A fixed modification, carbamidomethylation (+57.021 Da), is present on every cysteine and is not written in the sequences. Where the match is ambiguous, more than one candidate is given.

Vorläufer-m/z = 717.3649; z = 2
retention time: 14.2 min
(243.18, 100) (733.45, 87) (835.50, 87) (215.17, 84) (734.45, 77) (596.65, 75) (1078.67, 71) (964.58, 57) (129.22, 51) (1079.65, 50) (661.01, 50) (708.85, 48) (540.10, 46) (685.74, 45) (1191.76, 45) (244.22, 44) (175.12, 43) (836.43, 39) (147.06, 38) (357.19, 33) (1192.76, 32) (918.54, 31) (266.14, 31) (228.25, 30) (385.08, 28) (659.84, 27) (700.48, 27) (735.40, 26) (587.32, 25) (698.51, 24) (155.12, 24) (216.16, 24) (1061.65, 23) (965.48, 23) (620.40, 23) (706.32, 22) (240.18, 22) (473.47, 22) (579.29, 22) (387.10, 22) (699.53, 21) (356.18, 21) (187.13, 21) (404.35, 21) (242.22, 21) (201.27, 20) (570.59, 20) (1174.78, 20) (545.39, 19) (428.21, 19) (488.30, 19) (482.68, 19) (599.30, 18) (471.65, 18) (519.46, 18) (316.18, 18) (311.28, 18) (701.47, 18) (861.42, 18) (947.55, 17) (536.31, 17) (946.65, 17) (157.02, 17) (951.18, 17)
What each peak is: {"y(1)": 175.12, "y(3)": 404.35, "y(5)": 620.40, "y(6)": 734.45, "y(7)": 835.50, "y(8)": 964.58, "y(9)": 1078.67, "y(9)^2": 540.10, "y(10)": 1191.76, "y(10)^2": 596.65, "y(11)^2": 661.01, "b(2)": 243.18, "b(3)": 356.18, "b(5)": 599.30, "b(6)": 700.48, "y(8)-NH3": 947.55, "a(2)": 215.17, "y(6) isotope": 735.40, "y(7) isotope": 836.43, "y(8) isotope": 965.48, "y(9) isotope": 1079.65, "y(10) isotope": 1192.76}
Peptide: IELNETNSETKR (confidence 99%)
Chemical formula: C58H100N18O24
Monoisotopic mass: 1432.7158 Da
Intensity explained: 49%
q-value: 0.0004
Precursor neutral mass: 1432.715 Da

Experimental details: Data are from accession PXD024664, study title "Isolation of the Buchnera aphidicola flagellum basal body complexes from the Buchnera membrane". Organism(s): Buchnera aphidicola str. APS (Acyrthosiphon pisum). Recorded for this sample: strain: APS (symbiont of Acyrthosiphon pisum); material: Buchnera cells isolated from pea aphids; host: Acyrthosiphon pisum line LSR1, 4th instar. Peptides were generated by digestion with trypsin. Measurements were performed with Orbitrap Fusion as the instrument. Fragment tolerance: 0.5 m/z.